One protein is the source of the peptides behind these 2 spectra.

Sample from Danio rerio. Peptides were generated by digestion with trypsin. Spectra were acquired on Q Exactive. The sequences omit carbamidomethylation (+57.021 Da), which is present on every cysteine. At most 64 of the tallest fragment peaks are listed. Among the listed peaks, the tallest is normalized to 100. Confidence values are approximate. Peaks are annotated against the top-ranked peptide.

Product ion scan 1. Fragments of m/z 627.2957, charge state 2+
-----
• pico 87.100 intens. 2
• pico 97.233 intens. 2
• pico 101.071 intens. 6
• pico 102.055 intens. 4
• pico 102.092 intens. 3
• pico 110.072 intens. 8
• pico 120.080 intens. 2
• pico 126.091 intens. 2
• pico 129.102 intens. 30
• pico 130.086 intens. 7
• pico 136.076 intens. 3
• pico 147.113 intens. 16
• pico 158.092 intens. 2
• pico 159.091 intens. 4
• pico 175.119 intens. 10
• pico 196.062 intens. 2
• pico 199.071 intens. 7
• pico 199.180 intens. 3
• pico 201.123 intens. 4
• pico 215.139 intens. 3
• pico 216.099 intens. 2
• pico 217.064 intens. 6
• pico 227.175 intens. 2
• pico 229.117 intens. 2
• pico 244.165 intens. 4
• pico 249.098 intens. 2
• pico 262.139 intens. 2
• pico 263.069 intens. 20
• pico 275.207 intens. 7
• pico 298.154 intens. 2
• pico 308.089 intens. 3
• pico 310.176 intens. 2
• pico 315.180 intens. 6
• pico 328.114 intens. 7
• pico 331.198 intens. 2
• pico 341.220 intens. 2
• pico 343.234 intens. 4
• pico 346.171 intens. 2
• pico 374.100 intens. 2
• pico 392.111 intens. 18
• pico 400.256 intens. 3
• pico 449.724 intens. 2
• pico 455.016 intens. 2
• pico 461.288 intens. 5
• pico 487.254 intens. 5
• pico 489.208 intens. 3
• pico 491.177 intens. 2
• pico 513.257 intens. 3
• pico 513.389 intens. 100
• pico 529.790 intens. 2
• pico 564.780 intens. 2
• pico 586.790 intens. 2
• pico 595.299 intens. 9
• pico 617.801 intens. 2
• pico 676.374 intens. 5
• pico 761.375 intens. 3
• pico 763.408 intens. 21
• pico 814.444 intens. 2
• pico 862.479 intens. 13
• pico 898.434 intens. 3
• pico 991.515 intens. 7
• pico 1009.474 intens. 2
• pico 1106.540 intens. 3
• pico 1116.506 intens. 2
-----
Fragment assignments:
129.102,y1-H2O
763.408,y6
263.069,b2
392.111,b3
147.113,y1
862.479,y7
275.207,y2
130.086,y1-NH3
328.114,b3-CH4SO
991.515,y8
199.071,b2-CH4SO
101.071,Imm-Q
487.254,y8-H2O^2
461.288,y3
676.374,y5
102.055,Imm-E
159.091,Imm-W
1106.540,y9
489.208,internal SSQW
491.177,b4
374.100,b3-H2O
Plausible peptides:
#1 M(+15.99)DEVSSQWKK, probability 0.99

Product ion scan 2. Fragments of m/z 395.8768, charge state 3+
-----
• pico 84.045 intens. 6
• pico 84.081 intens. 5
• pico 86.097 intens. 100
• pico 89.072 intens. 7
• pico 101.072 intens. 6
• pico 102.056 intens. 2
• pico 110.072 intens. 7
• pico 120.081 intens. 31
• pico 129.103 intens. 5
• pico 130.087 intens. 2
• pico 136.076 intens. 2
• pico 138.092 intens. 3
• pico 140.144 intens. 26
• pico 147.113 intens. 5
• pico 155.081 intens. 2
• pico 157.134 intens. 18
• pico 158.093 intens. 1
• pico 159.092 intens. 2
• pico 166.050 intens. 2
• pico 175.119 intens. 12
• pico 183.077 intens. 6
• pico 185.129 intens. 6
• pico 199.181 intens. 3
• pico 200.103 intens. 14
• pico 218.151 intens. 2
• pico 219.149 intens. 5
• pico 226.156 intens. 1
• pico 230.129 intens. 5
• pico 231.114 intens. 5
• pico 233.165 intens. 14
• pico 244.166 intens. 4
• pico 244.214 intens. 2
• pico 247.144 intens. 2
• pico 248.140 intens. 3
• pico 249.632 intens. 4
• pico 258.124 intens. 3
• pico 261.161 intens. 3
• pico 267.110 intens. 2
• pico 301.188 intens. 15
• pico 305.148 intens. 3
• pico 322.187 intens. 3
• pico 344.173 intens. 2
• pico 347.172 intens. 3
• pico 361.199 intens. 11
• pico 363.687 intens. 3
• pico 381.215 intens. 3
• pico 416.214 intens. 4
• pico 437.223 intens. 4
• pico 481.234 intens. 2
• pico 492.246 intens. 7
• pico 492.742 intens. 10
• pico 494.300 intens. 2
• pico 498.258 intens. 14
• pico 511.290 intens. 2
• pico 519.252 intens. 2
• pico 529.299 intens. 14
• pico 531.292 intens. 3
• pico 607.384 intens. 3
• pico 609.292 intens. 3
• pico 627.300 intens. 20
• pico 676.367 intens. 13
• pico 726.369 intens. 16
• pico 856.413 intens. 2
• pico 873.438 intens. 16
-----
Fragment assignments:
86.097,Imm-L/I
120.081,Imm-F
627.300,y4
157.134,a2
873.438,y6
726.369,y5
498.258,y3
200.103,internal AQ
175.119,y1
361.199,y2
492.742,y7-NH3^2
110.072,Imm-H
492.246,y7-H2O^2
185.129,b2
84.045,Imm-E-H2O
101.072,Imm-Q
219.149,internal FV-CO
249.632,y3^2
437.223,y6^2
305.148,y4-H2O^2
609.292,y4-H2O
347.172,internal AQF
363.687,y5^2
267.110,internal EH
102.056,Imm-E
856.413,y6-NH3
481.234,y3-NH3
344.173,y2-NH3
247.144,internal FV
159.092,Imm-W
158.093,y1-NH3
Plausible peptides:
#1 LAQFVEHWR, probability 0.99

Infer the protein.
Spectrin alpha chain, non-erythrocytic 1 (sptan1, A0A8M9PQF2).